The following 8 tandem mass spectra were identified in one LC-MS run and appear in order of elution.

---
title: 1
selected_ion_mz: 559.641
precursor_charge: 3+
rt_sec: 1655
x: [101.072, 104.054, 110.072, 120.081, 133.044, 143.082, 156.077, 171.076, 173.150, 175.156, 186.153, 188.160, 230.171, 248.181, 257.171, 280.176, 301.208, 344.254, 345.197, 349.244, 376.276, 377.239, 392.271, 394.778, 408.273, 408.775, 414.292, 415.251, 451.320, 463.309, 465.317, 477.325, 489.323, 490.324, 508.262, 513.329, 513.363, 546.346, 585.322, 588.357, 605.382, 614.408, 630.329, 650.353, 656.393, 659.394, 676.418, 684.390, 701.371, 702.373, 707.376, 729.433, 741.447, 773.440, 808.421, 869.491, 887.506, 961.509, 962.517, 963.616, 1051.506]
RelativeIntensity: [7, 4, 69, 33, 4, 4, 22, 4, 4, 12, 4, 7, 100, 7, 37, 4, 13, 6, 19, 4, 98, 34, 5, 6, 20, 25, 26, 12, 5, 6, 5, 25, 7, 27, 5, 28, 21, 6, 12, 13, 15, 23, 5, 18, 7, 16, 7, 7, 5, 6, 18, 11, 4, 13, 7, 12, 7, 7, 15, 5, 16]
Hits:
#1 (tmt)-FIC(cam)GTQDIHK(tmt): high
Calculated mass: 1675.9122 Da
Bonds covered: 9 of 9
Species: Danio rerio
Precursor neutral mass: 1675.901 Da
Residues the ladder does not order: none
Matched peaks:
376.276 y1 +K(tmt)
513.329 y2 +H
257.171 y2++
741.447 y4 +DI
377.239 b1 +(tmt)-F
490.324 b2 +I
650.353 b3 +C(cam)
707.376 b4 +G
808.421 b5 +T
1051.506 b7 +QD
349.244 a1
101.072 imm Q
110.072 imm H
120.081 imm F
133.044 imm C(cam)
230.171 intact tag

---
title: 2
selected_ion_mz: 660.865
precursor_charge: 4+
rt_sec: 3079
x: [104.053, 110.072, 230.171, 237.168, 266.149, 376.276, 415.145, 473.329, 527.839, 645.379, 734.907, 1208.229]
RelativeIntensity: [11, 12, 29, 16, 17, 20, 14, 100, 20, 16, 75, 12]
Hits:
#1 (tmt)-EK(tmt)LPQPSDDPVSLMGDPK(tmt): fairly high
Calculated mass: 2639.4449 Da
Bonds covered: 5 of 17
Species: Danio rerio
Precursor neutral mass: 2639.431 Da
Residues the ladder does not order: E1-Q5, P6-D9, P10-M14, G15-D16
Matched peaks:
376.276 y1 +K(tmt)
473.329 y2 +P
237.168 y2++
645.379 y4 +GD
527.839 b5++
734.907 b9++
415.145 internal-PSDD
104.053 imm M
230.171 intact tag

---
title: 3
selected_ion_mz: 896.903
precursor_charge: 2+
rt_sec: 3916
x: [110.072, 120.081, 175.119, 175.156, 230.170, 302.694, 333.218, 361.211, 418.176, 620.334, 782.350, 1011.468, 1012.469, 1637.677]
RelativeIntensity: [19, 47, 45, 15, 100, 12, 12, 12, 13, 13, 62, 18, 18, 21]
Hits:
#1 (tmt)-MTGTEFDFAEMER: fairly high
Calculated mass: 1791.8011 Da
Bonds covered: 4 of 12
Species: Danio rerio
Precursor neutral mass: 1791.791 Da
Residues the ladder does not order: T2-T4, E5-D7, F8-E12
Matched peaks:
175.119 y1 +R
782.350 y6
361.211 b1 +(tmt)-M
620.334 b4 +TGT
1011.468 b7 +EFD
418.176 y3-NH3
333.218 a1
120.081 imm F
230.170 intact tag
1012.469 b7 M+1

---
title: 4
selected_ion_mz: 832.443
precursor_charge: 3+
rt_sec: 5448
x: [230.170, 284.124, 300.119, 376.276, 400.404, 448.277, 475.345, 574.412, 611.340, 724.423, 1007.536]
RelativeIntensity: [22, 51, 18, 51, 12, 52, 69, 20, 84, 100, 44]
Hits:
#1 (tmt)-AFYIPADMANPSDADLVVK(tmt): fairly high
Calculated mass: 2494.3183 Da
Bonds covered: 7 of 18
Species: Danio rerio
Precursor neutral mass: 2494.307 Da
Residues the ladder does not order: A1-F2, P5-D7, M8-L16
Matched peaks:
376.276 y1 +K(tmt)
475.345 y2 +V
574.412 y3 +V
448.277 b2 +(tmt)-AF
611.340 b3 +Y
724.423 b4 +I
1007.536 b7 +PAD
284.124 internal-PAD
300.119 internal-PSD
230.170 intact tag

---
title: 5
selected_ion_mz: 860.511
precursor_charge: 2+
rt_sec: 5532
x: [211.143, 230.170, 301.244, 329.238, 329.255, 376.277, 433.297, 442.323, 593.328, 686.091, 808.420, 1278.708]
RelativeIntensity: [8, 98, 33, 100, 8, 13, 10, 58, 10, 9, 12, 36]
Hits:
#1 (tmt)-VIPLFLSQC(cam)GK(tmt): high
Calculated mass: 1719.0159 Da
Bonds covered: 6 of 10
Species: Danio rerio
Precursor neutral mass: 1719.007 Da
Residues the ladder does not order: P3-L6, S7-Q8
Matched peaks:
376.277 y1 +K(tmt)
433.297 y2 +G
593.328 y3 +C(cam)
808.420 y5 +SQ
1278.708 y9
329.238 b1 +(tmt)-V
442.323 b2 +I
301.244 a1
211.143 internal-IP
230.170 intact tag

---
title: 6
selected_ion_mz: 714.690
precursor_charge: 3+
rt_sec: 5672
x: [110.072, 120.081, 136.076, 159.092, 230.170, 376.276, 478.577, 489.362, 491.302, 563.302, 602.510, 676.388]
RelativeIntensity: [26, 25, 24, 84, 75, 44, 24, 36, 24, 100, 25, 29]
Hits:
#1 (tmt)-FADLPNFADYMHDK(tmt): fairly high
Calculated mass: 2141.0658 Da
Bonds covered: 4 of 13
Species: Danio rerio
Precursor neutral mass: 2141.048 Da
Residues the ladder does not order: F1-D3, P5-H12
Matched peaks:
376.276 y1 +K(tmt)
491.302 y2 +D
563.302 b3 +(tmt)-FAD
676.388 b4 +L
110.072 imm H
120.081 imm F
136.076 imm Y
230.170 intact tag

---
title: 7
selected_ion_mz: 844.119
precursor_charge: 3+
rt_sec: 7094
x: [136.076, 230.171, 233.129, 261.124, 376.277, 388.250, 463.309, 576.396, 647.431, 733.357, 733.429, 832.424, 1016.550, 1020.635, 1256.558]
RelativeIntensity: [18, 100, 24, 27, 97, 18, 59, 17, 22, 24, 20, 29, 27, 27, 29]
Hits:
#1 (tmt)-TGEESVLAMDTFPYLALSK(tmt): fairly high
Calculated mass: 2529.3442 Da
Bonds covered: 8 of 18
Species: Danio rerio
Precursor neutral mass: 2529.335 Da
Residues the ladder does not order: T1-S5, L7-A8, M9-F12, P13-L15
Matched peaks:
376.277 y1 +K(tmt)
463.309 y2 +S
576.396 y3 +L
647.431 y4 +A
1020.635 y7 +PYL
733.357 b5
832.424 b6 +V
1016.550 b8 +LA
233.129 internal-PY-CO
261.124 internal-PY
136.076 imm Y
230.171 intact tag

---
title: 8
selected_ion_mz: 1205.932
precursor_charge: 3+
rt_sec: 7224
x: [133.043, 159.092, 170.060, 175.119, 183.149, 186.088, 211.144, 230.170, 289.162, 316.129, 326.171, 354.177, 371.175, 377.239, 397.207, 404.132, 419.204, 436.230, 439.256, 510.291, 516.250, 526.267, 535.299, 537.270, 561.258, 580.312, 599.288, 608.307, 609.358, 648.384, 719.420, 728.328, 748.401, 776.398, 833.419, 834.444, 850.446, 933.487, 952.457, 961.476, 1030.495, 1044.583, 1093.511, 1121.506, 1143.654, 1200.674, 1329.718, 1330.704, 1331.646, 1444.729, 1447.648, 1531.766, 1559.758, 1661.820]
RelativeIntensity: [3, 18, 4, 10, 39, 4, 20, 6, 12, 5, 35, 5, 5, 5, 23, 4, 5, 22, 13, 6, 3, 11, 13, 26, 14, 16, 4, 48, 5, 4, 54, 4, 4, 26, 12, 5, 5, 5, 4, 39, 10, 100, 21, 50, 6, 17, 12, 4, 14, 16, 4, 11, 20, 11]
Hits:
#1 (tmt)-FC(cam)APAGQC(cam)PIIDPLWESDEGVPIDAIVFGGR: high
Calculated mass: 3614.7741 Da
Bonds covered: 22 of 30
Species: Danio rerio
Precursor neutral mass: 3614.774 Da
Residues the ladder does not order: P4-A5, P9-I10, P13-E16, S17-D18, P22-I23
Matched peaks:
175.119 y1 +R
289.162 y3 +GG
436.230 y4 +F
535.299 y5 +V
648.384 y6 +I
719.420 y7 +A
834.444 y8 +D
1044.583 y10 +PI
1143.654 y11 +V
1200.674 y12 +G
1329.718 y13 +E
1531.766 y15 +SD
377.239 b1 +(tmt)-F
537.270 b2 +C(cam)
608.307 b3 +A
776.398 b5 +PA
833.419 b6 +G
961.476 b7 +Q
1121.506 b8 +C(cam)
1331.646 b10 +PI
1444.729 b11 +I
1559.758 b12 +D
419.204 y4-NH3
580.312 a3
748.401 a5
933.487 a7
1093.511 a8
183.149 internal-PI-CO
186.088 internal-GQ
211.144 internal-PI
316.129 internal-WE
326.171 internal-IDP
354.177 internal-PAGQ
371.175 internal-C(cam)PI
397.207 internal-PIDA
439.256 internal-PIID
510.291 internal-PIDAI
526.267 internal-PLWE
609.358 internal-PIDAIV
728.328 internal-PLWESD
133.043 imm C(cam)
159.092 imm W
230.170 intact tag

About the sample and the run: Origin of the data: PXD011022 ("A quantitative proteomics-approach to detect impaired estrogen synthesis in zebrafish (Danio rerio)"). The sample comes from Danio rerio. Tissue homogenized in urea/thiourea/CHAPS/TEAB; TCEP reduction, iodoacetamide alkylation, overnight trypsin digestion; TMT-6plex labelling and pooling; nanoLC gradient 5–95% acetonitrile, data-dependent acquisition on Q Exactive. Sample conditions: material: liver; time: 21 days exposure. Protease for the digest: trypsin. The instrument was Q Exactive.